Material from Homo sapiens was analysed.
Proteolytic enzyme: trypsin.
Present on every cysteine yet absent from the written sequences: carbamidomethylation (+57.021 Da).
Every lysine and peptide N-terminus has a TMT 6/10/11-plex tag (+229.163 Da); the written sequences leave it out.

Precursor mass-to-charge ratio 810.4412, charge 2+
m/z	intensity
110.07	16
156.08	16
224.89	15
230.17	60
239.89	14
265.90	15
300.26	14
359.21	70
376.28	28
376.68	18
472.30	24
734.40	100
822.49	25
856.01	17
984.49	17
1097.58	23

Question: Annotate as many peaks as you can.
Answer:
376.28: y1 +K
359.21: b1 +E
472.30: b2 +I
734.40: b4 +FD
984.49: b6 +SY
1097.58: b7 +I
822.49: y5-CH4SO
230.17: tag ion

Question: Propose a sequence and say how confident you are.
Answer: EIFDSYIM[Oxidation]K - 99%

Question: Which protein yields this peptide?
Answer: Beta-adrenergic receptor kinase 1 (GRK2, P25098), residues 107 to 115.